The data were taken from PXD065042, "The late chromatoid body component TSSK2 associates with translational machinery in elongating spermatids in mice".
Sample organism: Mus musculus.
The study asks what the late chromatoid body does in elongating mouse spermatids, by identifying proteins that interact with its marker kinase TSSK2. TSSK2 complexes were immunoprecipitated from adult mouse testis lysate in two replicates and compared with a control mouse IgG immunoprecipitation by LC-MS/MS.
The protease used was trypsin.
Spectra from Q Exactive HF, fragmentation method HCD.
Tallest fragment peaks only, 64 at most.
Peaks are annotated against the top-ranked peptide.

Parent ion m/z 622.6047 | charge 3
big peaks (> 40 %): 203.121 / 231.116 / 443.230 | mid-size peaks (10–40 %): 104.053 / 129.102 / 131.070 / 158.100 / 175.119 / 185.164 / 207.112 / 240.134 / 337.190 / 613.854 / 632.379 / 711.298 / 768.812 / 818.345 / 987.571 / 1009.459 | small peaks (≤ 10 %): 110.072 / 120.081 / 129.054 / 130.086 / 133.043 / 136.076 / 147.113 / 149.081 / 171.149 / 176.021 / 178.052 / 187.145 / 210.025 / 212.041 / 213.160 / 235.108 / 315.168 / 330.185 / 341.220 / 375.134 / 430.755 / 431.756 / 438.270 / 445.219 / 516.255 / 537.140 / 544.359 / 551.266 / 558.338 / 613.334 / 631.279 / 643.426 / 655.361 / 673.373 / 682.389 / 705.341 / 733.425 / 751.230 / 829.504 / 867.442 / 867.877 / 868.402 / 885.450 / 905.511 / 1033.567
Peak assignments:
a(2)	203.121
y(8)++	443.230
b(2)	231.116
y(14)++	818.345
y(1)	175.119
y(13)++	768.812
y(12)++	711.298
y(6)++	337.190
imm. M	104.053
y(8)	885.450
y(6)	673.373
y(11)++	631.279
internal DC[+57.0215]C[+57.0215]T	537.140
imm. C(cam)	133.043
y(10)++	551.266
y(15)++	867.877
y(6)-H2O	655.361
internal VDC[+57.0215]	375.134
b(3)	330.185
y(8)-H2O	867.442
Suggested sequence: MVVDC[+57.0215]C[+57.0215]TDPDGRAVDR (very strong, 99%)
Modified residues: carbamidomethylation on C5 and carbamidomethylation on C6 | Bonds covered: 9 of 15 | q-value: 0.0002 | Protein match: 85/88 kDa calcium-independent phospholipase A2 (Pla2g6, P97819) | Residues: 731-746 | Organism: Mus musculus | Observed mass: 1864.792 Da | Residues the ladder does not order: T7-D8, P9-D10, G11-D15
Probable second peptide in the scan: LVGATATPPPPPK, 2+, precursor 623.36. Ions: y(1) 147.113, b(2) 213.160, b(4) 341.220, y(4) 438.270, y(6) 632.379, y(7) 733.425, b(10) 905.511, y(11) 1033.567